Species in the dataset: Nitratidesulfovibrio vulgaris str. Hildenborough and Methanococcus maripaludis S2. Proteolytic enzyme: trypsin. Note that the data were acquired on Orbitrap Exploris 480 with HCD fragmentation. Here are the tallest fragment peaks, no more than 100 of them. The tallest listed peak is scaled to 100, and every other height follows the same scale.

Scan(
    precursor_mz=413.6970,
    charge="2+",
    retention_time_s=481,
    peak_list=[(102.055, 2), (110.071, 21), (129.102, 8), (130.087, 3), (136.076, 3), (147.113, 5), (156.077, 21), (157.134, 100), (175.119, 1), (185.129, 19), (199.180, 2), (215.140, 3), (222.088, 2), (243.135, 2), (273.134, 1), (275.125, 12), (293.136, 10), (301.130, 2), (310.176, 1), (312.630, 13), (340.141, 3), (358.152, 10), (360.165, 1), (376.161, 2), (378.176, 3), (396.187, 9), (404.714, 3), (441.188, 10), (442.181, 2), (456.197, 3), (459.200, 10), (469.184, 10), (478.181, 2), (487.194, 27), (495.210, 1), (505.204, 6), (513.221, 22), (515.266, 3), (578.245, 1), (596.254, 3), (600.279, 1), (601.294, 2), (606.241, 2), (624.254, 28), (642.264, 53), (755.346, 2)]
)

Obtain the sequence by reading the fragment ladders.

Since the precursor at m/z 413.6970 has charge 2+, its neutral mass is 825.379 Da.

y series (read from the C-terminus; start 19.018, water plus a proton):
y1 156.077: +137.059 = H
y2 293.136: +137.059 = H
y3 456.197: +163.061 = Y
y4 513.221: +57.024 = G
y5 642.264: +129.043 = E
y6 755.346: +113.082 = L/I
The gap from the last y ion to the whole peptide (MH+) is 71.04, which corresponds to A

Match: AIEGYHH, calculated mass 825.377 Da. These steps cannot tell L from I.

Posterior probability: 99%
Peaks accounted for: 102.055 is immonium E | 110.071 is immonium H | 136.076 is immonium Y | 156.077 is y1 | 157.134 is a2 | 185.129 is b2 | 215.140 is internal IE-CO | 243.135 is internal IE | 273.134 is internal YH-CO | 275.125 is y2-H2O | 293.136 is y2 | 301.130 is internal YH | 312.630 is y5-H2O^2 | 358.152 is internal GYH | 378.176 is y6^2 | 456.197 is y3 | 487.194 is internal EGYH | 495.210 is y4-H2O | 513.221 is y4 | 624.254 is y5-H2O | 642.264 is y5 | 755.346 is y6